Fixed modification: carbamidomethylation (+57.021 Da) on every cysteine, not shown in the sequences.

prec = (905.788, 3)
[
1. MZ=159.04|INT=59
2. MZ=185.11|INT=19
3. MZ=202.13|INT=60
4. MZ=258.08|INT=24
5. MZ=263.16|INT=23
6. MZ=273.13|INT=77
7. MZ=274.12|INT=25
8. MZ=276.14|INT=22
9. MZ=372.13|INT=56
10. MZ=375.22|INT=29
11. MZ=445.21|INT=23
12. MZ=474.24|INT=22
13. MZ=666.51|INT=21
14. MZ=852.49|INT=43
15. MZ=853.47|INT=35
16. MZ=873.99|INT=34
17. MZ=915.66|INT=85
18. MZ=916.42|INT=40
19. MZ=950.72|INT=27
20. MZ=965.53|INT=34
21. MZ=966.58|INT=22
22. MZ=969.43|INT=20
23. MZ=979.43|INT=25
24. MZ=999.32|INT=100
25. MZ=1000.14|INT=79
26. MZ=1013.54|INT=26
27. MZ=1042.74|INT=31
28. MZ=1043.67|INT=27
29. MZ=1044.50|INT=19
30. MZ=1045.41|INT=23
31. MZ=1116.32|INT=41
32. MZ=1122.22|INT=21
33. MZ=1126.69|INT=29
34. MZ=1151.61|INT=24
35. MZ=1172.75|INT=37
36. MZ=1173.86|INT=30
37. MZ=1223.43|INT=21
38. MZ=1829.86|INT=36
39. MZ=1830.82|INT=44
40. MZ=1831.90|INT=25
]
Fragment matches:
276.14	y2
375.22	y3
474.24	y4
852.49	y7
965.53	y8
1829.86	y17
915.66	y17++
979.43	y18++
1116.32	y20++
1172.75	y21++
202.13	b2
273.13	b3
372.13	b4
258.08	y2-H2O
185.11	b2-NH3
1151.61	y9 or b11
159.04	W immonium
966.58	y8 isotope
1830.82	y17 isotope
Assignment: NSAVISWKPPAD[-18.0106]DGGSWITNYVVEK
Posterior probability: 0.40
Alternatives: NSAVISWKPPADD[-18.0106]GGSWITNYVVEK, 0.40; NSAVISWKPPADDGGS[-18.0106]WITNYVVEK, 0.10
From protein: Titin (TTN, Q8WZ42); Organism: Homo sapiens

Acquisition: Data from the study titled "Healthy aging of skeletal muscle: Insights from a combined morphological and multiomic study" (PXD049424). The analysed material came from Homo sapiens. Experimental condition: material: skeletal muscle biopsy; clinical group: healthy (no neuromuscular disorder); extract: whole tissue protein lysate, tryptic digest. Peptides were generated by digestion with trypsin. The fragmentation method was HCD, and the measurements were made on Orbitrap Fusion Lumos. Low-resolution MS/MS; allow 0.5 m/z on fragment masses.